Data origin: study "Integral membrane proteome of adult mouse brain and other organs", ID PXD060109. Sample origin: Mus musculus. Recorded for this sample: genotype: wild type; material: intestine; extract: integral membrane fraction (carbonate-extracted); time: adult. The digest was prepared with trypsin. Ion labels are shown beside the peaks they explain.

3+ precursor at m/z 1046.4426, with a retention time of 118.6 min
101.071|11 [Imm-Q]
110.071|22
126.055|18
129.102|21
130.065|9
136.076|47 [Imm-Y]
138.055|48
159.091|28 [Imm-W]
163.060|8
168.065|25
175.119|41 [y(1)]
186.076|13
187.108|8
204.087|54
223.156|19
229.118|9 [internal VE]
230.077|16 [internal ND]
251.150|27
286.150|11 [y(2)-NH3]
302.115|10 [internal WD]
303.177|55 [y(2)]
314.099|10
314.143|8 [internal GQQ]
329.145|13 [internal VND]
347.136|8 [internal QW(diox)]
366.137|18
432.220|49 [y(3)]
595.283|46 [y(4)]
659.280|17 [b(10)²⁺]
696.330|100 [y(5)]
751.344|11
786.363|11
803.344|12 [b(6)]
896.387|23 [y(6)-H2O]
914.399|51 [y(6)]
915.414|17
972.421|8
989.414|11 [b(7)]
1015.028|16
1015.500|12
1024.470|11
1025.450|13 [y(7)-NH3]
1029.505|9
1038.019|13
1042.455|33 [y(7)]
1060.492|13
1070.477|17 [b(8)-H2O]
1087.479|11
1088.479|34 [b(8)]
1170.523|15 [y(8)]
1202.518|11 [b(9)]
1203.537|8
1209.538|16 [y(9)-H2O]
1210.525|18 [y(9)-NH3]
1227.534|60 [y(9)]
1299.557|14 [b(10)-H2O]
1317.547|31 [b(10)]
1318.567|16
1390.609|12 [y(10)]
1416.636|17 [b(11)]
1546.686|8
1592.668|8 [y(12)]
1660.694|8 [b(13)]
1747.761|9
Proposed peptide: ETWDDRWVNDVEDSYGQQW(diox)TYEQR (very likely, 90%)
Precursor mass error: -0.4 ppm; Explained intensity: 65%; Cleavages seen: 18 of 23; Organism: Mus musculus